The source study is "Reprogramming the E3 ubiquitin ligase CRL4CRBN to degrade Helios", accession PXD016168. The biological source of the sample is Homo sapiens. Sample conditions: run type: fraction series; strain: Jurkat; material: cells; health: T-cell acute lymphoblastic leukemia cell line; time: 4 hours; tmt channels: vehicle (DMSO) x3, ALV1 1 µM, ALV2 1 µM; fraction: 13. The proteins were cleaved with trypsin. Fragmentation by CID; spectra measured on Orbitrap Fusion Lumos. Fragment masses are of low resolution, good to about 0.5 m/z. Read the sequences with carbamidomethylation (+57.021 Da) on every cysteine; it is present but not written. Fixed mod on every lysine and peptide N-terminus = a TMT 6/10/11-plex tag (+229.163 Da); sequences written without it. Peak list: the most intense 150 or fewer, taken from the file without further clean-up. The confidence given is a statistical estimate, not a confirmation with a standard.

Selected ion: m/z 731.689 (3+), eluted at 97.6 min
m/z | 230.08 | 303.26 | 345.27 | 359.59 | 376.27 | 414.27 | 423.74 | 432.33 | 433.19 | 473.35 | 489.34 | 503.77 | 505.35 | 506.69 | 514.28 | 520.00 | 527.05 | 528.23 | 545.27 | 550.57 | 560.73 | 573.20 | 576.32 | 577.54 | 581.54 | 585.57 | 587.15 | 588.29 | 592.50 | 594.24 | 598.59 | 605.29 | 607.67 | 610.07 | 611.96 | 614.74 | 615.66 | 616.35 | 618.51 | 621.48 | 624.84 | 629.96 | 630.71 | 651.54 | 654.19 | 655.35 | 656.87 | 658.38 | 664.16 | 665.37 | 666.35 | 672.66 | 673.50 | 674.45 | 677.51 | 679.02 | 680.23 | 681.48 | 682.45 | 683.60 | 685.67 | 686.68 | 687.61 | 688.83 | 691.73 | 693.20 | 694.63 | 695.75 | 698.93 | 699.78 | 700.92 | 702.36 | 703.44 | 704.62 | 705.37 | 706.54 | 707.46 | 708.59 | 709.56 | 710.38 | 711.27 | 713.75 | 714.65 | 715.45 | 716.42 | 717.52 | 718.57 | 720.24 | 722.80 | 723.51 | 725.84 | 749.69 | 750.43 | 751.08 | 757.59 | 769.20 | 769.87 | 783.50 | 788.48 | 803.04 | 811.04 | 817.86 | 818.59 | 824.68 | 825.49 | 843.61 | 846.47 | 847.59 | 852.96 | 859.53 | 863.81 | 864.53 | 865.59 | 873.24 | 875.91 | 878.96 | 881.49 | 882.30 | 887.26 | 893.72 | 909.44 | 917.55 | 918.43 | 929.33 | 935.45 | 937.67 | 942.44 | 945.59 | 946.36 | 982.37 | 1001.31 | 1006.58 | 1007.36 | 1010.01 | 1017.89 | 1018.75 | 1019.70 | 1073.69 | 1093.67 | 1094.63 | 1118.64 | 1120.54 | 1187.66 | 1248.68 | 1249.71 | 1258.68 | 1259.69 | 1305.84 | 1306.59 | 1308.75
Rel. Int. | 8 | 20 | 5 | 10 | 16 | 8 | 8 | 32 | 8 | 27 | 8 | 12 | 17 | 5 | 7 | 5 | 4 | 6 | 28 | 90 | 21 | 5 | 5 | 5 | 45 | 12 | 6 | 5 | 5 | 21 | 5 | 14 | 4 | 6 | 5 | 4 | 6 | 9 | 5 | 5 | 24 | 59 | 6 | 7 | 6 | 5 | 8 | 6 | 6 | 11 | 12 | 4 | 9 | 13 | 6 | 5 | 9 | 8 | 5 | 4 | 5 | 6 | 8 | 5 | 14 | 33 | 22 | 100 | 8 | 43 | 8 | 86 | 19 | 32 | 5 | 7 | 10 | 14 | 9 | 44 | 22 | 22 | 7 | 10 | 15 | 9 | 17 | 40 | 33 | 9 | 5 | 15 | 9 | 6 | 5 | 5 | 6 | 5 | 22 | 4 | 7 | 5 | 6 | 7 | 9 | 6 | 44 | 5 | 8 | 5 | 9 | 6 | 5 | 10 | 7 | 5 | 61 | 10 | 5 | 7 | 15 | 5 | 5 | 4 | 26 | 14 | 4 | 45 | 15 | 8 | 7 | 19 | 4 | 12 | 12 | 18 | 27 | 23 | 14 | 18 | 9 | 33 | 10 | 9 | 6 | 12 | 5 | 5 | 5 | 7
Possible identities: {"EMDLQVQNAM(ox)DQLEQR": "99%"}
Mods: oxidation on M10 | Molecular formula: C86[13C]4H150N25[15N]O33S2 | Calculated mass: 2192.0405 Da | Intensity explained: 30% | Bonds covered: 13 of 15 | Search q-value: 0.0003 | Protein match: Inhibitor of growth protein 3 (ING3, Q9NXR8) | Taxon: Homo sapiens | Stretches of unproven order: E1-D3
What each peak is: 303.26 [y2], 414.27 [y3-H2O], 432.33 [y3], 433.19 [y3 iso1], 503.77 [y8(2+)], 545.27 [y4], 560.73 [y9(2+)], 585.57 [b8-H2O(2+)], 605.29 [b3], 624.84 [y10(2+)], 629.96 [b9(2+)], 673.50 [y5], 674.45 [y11(2+)], 694.63 [b10-H2O(2+)], 718.57 [b4], 788.48 [y6], 846.47 [b5], 847.59 [b5 iso1], 881.49 [b13(2+)], 935.45 [y7], 945.59 [b6], 1006.58 [y8], 1010.01 [b15(2+)], 1073.69 [b7], 1120.54 [y9], 1187.66 [b8], 1248.68 [y10], 1249.71 [y10 iso1], 1258.68 [b9], 1259.69 [b9 iso1]